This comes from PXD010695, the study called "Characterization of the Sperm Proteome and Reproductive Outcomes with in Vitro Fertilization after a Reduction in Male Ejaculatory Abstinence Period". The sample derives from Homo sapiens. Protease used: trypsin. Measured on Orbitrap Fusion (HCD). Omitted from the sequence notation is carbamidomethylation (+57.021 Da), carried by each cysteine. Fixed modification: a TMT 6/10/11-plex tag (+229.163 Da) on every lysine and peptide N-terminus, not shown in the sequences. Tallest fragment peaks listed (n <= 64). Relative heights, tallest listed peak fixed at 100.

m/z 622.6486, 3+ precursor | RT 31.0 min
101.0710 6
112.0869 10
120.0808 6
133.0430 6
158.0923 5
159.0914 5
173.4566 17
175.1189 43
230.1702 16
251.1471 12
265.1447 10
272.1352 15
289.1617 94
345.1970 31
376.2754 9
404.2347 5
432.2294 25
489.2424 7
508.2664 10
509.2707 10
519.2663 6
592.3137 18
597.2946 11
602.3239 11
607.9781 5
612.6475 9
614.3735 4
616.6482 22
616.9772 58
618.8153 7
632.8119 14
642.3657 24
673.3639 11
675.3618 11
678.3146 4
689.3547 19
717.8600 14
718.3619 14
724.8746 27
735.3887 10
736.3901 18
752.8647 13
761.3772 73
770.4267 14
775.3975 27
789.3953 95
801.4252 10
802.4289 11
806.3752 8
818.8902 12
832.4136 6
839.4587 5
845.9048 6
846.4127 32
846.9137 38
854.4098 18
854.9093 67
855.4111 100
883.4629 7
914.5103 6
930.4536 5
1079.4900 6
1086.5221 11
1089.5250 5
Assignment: no reliable match
Neutral mass: 1864.924 Da